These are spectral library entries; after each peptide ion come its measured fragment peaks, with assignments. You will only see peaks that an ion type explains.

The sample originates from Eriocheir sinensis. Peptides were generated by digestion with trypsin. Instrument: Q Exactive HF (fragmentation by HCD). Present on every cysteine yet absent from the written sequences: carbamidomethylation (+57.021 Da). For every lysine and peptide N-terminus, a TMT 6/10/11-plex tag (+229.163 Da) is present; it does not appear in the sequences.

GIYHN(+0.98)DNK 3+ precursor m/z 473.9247
110.072 [100.0][Imm-H] 136.076 [10.4][Imm-Y] 230.170 [23.6][intact tag]
231.061 [2.0][int(N(+0.98)D)] 253.093 [4.3][int(HN(+0.98))] 287.192 [6.6][b1+]
350.702 [7.3][b4++] 372.280 [10.3][a2+] 376.275 [11.0][y1+]
400.275 [32.2][b2+] 408.216 [11.1][b5++] 420.214 [1.9][y5-H2O++]
429.219 [5.0][y5++] 465.729 [4.1][b6++] 467.922 [4.5][precursor-H2O+++]
490.319 [23.3][y2+] 535.344 [11.1][a3+] 563.339 [57.9][b3+]
605.345 [26.1][y3+] 672.403 [2.6][a4+] 700.397 [3.3][b4+]
702.362 [1.8][y4-H2O+] 703.345 [2.9][y4-NH3+] 720.372 [24.4][y4+]
Reliability: 99%